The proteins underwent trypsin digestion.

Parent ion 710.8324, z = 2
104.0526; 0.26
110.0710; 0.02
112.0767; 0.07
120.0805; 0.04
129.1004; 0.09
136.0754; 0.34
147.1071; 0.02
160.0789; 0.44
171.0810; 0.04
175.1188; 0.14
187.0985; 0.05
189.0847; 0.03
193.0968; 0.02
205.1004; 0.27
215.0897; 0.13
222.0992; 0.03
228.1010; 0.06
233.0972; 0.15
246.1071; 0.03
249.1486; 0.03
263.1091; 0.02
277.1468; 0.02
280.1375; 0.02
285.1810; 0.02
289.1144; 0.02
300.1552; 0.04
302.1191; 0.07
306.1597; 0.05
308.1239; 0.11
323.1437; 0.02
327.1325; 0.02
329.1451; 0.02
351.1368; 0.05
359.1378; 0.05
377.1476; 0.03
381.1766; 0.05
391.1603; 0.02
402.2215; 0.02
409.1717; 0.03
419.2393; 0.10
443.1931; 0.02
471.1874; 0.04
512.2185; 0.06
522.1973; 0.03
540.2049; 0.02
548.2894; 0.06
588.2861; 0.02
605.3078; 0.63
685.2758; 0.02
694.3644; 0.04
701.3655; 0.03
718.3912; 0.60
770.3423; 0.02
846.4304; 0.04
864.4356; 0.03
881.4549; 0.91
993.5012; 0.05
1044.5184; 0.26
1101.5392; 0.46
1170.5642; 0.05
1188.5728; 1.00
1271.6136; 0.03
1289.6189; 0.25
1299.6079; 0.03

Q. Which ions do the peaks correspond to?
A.
* 104.05 = M immonium
* 136.08 = Y immonium
* 175.12 = y1
* 205.10 = a2
* 233.10 = b2
* 246.11 = internal TSG
* 300.16 = internal LGE
* 302.12 = b3-H2O
* 306.16 = y2
* 308.12 = internal SGY
* 327.13 = internal YY
* 359.14 = b4-H2O
* 377.15 = b4
* 402.22 = y3-NH3
* 409.17 = internal TSGY
* 419.24 = y3
* 471.19 = internal SGYY
* 522.20 = b5-H2O
* 548.29 = y4
* 588.29 = y5-NH3
* 605.31 = y5
* 701.37 = y6-NH3
* 718.39 = y6
* 864.44 = y7-NH3
* 881.45 = y7
* 1044.52 = y8
* 1101.54 = y9
* 1170.56 = y10-H2O
* 1188.57 = y10
* 1271.61 = y11-H2O
* 1289.62 = y11

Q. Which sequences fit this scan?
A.
* MTSGYYLGEIMR (0.99)

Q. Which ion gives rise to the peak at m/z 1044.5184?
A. m/z 1044.5184 represents y8, namely the last 8 residues (YYLGEIMR), charge 1+.

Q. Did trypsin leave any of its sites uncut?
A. Zero missed sites.

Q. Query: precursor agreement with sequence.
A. The calculated value is m/z 710.8336, and the resulting error is -1.7 ppm.

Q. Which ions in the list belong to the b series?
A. b2 and b4.